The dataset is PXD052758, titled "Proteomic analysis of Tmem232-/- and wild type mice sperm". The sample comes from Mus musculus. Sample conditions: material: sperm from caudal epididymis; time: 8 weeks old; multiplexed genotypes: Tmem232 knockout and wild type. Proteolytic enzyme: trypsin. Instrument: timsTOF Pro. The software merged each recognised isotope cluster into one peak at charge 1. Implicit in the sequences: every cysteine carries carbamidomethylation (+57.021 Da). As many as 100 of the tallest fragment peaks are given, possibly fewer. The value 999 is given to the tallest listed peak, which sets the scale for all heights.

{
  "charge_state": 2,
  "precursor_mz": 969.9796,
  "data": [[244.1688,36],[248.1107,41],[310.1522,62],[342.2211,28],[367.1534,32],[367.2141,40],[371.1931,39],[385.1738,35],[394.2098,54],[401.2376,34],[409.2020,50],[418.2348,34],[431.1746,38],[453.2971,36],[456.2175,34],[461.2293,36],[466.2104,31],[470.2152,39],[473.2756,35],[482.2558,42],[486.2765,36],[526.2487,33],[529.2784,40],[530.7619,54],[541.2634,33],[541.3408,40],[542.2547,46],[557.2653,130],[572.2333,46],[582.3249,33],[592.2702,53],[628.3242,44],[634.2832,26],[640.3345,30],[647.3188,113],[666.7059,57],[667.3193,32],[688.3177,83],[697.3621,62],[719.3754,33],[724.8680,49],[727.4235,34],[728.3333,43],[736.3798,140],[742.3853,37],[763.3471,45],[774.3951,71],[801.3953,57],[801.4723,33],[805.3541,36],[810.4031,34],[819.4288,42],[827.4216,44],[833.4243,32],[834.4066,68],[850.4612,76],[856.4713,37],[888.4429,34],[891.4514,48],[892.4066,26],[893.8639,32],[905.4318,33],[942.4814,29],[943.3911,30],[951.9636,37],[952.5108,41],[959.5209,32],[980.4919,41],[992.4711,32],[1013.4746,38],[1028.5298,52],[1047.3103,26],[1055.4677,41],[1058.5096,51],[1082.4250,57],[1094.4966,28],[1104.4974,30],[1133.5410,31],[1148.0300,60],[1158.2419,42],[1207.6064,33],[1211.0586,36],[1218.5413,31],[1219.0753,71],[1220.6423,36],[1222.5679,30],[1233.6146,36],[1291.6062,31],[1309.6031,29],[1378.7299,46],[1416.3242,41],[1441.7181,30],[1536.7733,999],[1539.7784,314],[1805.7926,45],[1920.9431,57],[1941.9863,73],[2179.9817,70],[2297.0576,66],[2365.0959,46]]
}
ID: VDSTPGPAAYMLPVVMGPH
Certainty: unlikely
Observed mass: 1937.945 Da
Fragment matches: 1536.7733 y15+, 736.3798 y7+, 557.2653 b6+, 310.1522 y3+, 394.2098 internal PGPAA, 819.4288 y16++, 980.4919 y9+, 385.1738 b4-H2O+, 810.4031 y16-H2O++